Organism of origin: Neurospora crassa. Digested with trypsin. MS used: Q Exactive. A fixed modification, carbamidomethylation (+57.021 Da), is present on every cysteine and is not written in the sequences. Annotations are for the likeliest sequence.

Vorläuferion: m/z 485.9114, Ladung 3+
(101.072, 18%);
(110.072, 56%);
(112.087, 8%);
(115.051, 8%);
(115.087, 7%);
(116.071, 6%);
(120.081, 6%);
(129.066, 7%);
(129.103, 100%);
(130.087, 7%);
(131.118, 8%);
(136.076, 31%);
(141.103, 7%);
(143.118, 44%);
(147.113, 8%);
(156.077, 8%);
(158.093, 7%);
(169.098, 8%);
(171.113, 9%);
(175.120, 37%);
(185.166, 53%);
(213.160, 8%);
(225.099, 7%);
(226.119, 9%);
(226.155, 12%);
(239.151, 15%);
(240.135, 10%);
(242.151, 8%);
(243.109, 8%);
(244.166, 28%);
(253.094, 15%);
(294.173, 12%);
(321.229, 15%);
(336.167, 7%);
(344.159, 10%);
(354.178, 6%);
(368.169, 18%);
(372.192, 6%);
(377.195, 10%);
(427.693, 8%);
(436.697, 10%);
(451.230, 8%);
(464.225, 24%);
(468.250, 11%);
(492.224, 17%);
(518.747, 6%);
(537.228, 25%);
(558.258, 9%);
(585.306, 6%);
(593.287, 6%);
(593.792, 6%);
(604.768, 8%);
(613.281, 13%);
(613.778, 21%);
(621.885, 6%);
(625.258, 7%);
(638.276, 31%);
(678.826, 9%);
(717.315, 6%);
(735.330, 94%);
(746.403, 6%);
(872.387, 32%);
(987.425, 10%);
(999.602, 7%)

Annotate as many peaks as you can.
101.072: immonium Q | 110.072: immonium H | 112.087: immonium R-NH3 | 158.093: y1-NH3 | 175.120: y1 | 185.166: a2 | 213.160: b2 | 225.099: int(DH-CO) | 226.155: b4-H2O 2+ | 242.151: int(LQ) | 253.094: int(DH) | 336.167: int(HPT) | 368.169: y6 2+ | 377.195: y3 | 427.693: y7-H2O 2+ | 436.697: y7 2+ | 537.228: y4 | 558.258: y9 2+ | 613.281: y10-H2O 2+ | 613.778: y10-NH3 2+ | 638.276: y5 | 678.826: y11 2+ | 717.315: y6-H2O | 735.330: y6 | 872.387: y7 | 987.425: y8

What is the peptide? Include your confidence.
VLQKDHPTCAMR (0.99)

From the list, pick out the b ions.
b2.

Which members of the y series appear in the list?
y1, y3, y4, y5, y6, y7, y8, y9 and y11.

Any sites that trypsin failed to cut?
The enzyme failed to cut after K4, giving a count of 1.

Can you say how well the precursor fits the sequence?
The error is +0.1 ppm, given a calculated m/z of 485.9114.